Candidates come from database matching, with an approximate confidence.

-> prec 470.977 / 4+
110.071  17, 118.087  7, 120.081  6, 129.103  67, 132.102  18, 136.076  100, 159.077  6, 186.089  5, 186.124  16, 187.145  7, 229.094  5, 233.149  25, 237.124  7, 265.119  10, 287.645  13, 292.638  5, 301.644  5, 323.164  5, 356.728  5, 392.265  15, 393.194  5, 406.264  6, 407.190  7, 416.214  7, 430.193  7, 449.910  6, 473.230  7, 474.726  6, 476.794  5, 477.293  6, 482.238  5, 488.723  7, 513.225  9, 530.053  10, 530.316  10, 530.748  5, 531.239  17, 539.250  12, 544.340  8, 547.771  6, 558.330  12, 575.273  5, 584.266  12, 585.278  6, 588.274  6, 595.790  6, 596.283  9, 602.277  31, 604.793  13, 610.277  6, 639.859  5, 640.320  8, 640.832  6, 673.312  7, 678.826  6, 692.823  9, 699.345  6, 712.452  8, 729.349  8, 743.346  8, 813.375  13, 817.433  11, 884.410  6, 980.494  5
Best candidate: TGKEDAANNYARGHYTI [near certain, 99%]
PTMs: none; Share of listed intensity explained: 53%; Bond coverage: 11 of 16; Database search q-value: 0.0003; Measured neutral mass: 1879.879 Da; Order not fixed by the main ion series: T1-G2, K3-E4, A11-H14
Ions assigned:
110.071  17 (imm. H), 118.087  7 (unknown), 120.081  6 (unknown), 129.103  67 (unknown), 132.102  18 (y1), 136.076  100 (imm. Y), 159.077  6 (b2), 186.089  5 (unknown), 186.124  16 (internal-GK), 187.145  7 (unknown), 229.094  5 (internal-NN), 233.149  25 (y2), 237.124  7 (internal-YT-CO), 265.119  10 (internal-YT), 287.645  13 (unknown), 292.638  5 (b6-H2O 2+), 301.644  5 (b6 2+), 323.164  5 (unknown), 356.728  5 (unknown), 392.265  15 (unknown), 393.194  5 (unknown), 406.264  6 (unknown), 407.190  7 (unknown), 416.214  7 (b4), 430.193  7 (internal-GKED), 449.910  6 (unknown), 473.230  7 (unknown), 474.726  6 (unknown), 476.794  5 (unknown), 477.293  6 (unknown), 482.238  5 (y8-NH3 2+), 488.723  7 (unknown), 513.225  9 (b5-H2O), 530.053  10 (unknown), 530.316  10 (unknown), 530.748  5 (unknown), 531.239  17 (b5), 539.250  12 (unknown), 544.340  8 (unknown), 547.771  6 (y9 2+), 558.330  12 (unknown), 575.273  5 (unknown), 584.266  12 (b6-H2O), 585.278  6 (unknown), 588.274  6 (unknown), 595.790  6 (y10-H2O 2+), 596.283  9 (y10-NH3 2+), 602.277  31 (b6), 604.793  13 (y10 2+), 610.277  6 (unknown), 639.859  5 (unknown), 640.320  8 (y11 2+), 640.832  6 (unknown), 673.312  7 (b7), 678.826  6 (unknown), 692.823  9 (unknown), 699.345  6 (unknown), 712.452  8 (unknown), 729.349  8 (unknown), 743.346  8 (b14 2+), 813.375  13 (unknown), 817.433  11 (y7), 884.410  6 (unknown), 980.494  5 (y8)

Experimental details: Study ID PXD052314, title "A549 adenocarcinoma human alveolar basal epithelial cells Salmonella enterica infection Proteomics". The study covers Escherichia coli and Homo sapiens. Conditions of this sample: strain: A549; material: cells. Protease digestion: not performed. Acquisition details: instrument Orbitrap Exploris 480, fragmentation HCD.